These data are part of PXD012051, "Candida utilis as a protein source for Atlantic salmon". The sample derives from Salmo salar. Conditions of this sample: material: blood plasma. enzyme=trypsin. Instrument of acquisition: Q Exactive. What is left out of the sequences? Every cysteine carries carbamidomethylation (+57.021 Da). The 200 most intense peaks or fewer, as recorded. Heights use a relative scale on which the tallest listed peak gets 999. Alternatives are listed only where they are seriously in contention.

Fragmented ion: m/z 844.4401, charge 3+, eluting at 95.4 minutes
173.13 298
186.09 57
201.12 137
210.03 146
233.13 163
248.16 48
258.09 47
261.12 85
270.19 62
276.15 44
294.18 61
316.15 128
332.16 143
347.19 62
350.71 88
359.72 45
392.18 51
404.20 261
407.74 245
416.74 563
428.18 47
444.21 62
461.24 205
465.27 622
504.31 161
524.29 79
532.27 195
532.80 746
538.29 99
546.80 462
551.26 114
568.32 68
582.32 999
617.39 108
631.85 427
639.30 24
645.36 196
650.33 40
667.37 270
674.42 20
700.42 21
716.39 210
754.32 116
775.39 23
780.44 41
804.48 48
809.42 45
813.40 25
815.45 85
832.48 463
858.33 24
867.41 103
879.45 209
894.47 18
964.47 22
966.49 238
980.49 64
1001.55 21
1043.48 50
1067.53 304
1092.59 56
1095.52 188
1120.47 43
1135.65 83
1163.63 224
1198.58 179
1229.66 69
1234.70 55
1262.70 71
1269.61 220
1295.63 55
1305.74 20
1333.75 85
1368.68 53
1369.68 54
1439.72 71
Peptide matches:
* RLPHLTNPYAVAMTSYALANAEK [confident, 99%]
Mods: none
Formula: C113H179N31O33S
Calculated mass: 2530.3002 Da
Precursor mass error: -0.7 ppm
Share of listed intensity explained: 70%
Backbone bonds with an ion: 19 of 22
Precursor neutral mass: 2530.298 Da
Fragment annotation: y2 at 276.15; y3 at 347.19; y4 at 461.24; y5 at 532.27; y6 at 645.36; y7 at 716.39; y8 at 879.45; y9 at 966.49; y10 at 1067.53; y11 at 1198.58; y12 at 1269.61; y13 at 1368.68; y14 at 1439.72; b2 at 270.19; b4 at 504.31; b5 at 617.39; b6++ at 359.72; b7 at 832.48; b7++ at 416.74; b8++ at 465.27; b9 at 1092.59; b9++ at 546.80; b10 at 1163.63; b10++ at 582.32; b11 at 1262.70; b11++ at 631.85; b12++ at 667.37; y4-NH3 at 444.21; b6-H2O at 700.42; b6-H2O++ at 350.71; b7-NH3 at 815.45; b7-H2O++ at 407.74; b9-NH3++ at 538.29; a7 at 804.48; a11 at 1234.70; internal AN at 186.09; internal PY-CO at 233.13; internal PY at 261.12; internal PYA at 332.16; y13 isotope at 1369.68